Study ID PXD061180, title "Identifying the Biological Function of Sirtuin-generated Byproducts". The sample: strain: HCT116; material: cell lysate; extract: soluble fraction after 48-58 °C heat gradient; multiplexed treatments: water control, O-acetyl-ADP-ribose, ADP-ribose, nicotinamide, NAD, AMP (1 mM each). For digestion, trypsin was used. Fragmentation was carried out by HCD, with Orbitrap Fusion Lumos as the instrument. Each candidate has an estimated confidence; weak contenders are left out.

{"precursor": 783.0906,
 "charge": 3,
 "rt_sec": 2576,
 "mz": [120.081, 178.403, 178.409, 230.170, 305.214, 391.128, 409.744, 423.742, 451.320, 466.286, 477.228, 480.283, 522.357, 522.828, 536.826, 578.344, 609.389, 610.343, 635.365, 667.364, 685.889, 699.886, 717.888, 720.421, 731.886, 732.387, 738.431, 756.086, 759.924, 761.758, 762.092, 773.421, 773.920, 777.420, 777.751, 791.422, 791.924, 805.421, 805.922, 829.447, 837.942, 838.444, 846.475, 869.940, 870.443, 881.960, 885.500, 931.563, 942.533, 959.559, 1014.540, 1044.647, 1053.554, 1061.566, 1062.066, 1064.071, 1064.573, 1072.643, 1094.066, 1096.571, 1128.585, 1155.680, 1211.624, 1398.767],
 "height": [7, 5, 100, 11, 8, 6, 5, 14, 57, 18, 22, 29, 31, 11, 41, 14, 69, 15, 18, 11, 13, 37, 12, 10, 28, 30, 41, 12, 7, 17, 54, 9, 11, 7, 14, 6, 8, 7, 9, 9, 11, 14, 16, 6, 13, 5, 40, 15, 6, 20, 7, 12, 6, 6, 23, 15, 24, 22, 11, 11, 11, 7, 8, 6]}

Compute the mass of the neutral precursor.
Neutral mass = 3 × (m/z − 1.00728) = 2346.250 Da.

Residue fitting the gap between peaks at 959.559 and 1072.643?
The residue mass of leucine or isoleucine (L/I) is 113.084, which matches the gap of 113.084.

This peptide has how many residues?
The peptide is 15 residues long.

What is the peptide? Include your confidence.
#1 [TMTpro]-RGEAQLLM[Oxidation]NEFESAK[TMTpro]	0.99

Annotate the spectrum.
120.081 -> immonium F | 305.214 -> cleaved tag | 391.128 -> internal M[Oxidation]NE | 423.742 -> b5^2 | 451.320 -> y1 | 480.283 -> b6^2 | 522.357 -> y2 | 536.826 -> b7^2 | 609.389 -> y3 | 610.343 -> b8^2 | 667.364 -> b9^2 | 720.421 -> y4-H2O | 731.886 -> b10^2 | 732.387 -> b10^2 iso1 | 738.431 -> y4 | 761.758 -> precursor-CH4SO^3 | 777.420 -> precursor-NH3^3 | 777.751 -> precursor-NH3^3 iso1 | 805.421 -> b11^2 | 805.922 -> b11^2 iso1 | 829.447 -> b5-NH3 | 846.475 -> b5 | 869.940 -> b12^2 | 885.500 -> y5 | 931.563 -> a6 | 942.533 -> b6-NH3 | 959.559 -> b6 | 1014.540 -> y6 | 1044.647 -> a7 | 1072.643 -> b7 | 1128.585 -> y7 | 1155.680 -> b8-CH4SO | 1211.624 -> y8-CH4SO | 1398.767 -> b10-CH4SO

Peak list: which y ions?
y1, y2, y3, y4, y5, y6 and y7.

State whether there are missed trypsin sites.
Cleavage did not occur after R1; the total is 1.